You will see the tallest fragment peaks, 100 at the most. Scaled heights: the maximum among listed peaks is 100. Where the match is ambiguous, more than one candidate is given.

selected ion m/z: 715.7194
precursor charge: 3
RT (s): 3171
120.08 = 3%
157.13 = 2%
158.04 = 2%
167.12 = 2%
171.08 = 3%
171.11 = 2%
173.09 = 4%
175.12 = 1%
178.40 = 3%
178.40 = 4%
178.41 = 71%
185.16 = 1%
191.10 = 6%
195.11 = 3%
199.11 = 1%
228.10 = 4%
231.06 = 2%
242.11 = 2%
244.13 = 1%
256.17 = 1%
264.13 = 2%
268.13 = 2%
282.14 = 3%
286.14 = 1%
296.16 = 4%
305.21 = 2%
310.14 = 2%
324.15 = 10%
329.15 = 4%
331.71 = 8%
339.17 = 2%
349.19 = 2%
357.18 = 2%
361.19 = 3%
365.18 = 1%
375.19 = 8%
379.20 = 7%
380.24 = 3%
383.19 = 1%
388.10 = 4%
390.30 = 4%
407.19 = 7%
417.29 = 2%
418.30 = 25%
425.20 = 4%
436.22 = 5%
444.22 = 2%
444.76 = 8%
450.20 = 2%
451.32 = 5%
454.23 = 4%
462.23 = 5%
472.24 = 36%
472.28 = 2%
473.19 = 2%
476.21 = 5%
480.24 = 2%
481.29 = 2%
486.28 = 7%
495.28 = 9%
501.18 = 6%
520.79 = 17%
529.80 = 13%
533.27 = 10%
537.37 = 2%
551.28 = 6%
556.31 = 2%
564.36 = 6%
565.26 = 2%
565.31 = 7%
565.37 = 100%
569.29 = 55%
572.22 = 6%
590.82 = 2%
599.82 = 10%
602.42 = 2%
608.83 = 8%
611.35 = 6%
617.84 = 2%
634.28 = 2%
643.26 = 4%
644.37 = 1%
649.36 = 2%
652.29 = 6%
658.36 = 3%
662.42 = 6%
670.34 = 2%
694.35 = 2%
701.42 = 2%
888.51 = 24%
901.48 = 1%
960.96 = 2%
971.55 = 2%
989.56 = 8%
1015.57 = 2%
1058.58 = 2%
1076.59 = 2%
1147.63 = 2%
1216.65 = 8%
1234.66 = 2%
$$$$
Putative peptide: [TMTpro]-IFPPETSASVAATPPPSTA
Certainty: confident, 99%
Mods: a TMTpro tag on the N-terminus | Calculated mass: 2144.1326 Da | Share of listed intensity explained: 53% | Bond coverage: 13 of 18 | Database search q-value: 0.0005 | Protein: Poly [ADP-ribose] polymerase 1 (PARP1, P09874) | Location: 356-374 | Species: Homo sapiens | Measured neutral mass: 2144.136 Da | Residues the ladder does not order: P4-E5, V10-A12, P16-S17, T18-A19
Assignments: Imm-F (120.08), int PP-CO (167.12), int VA (171.11), y2-H2O+ (173.09), y2+ (191.10), int PP (195.11), int TP (199.11), int AAT (244.13), int PPS-H2O (264.13), int PST-H2O (268.13), int PPS (282.14), int PST (286.14), int TPP (296.16), tag ion (305.21), int PPE (324.15), y4-H2O+ (357.18), y4+ (375.19), int PPPS (379.20), int PPST (383.19), a1+ (390.30), b1+ (418.30), int PPET (425.20), y5-H2O+ (454.23), y5+ (472.24), int PPPST (480.24), a2+ (537.37), y6-H2O+ (551.28), b2+ (565.37), y6+ (569.29), b3+ (662.42), y7+ (670.34), b5+ (888.51), b6-H2O+ (971.55), b6+ (989.56), b7-H2O+ (1058.58), b7+ (1076.59), b8+ (1147.63), b9-H2O+ (1216.65), b9+ (1234.66)

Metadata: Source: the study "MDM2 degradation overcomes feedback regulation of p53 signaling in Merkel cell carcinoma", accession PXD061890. The sample comes from Homo sapiens. Protease used: trypsin. The measurements used Orbitrap Fusion Lumos as the mass spectrometer and HCD for fragmentation.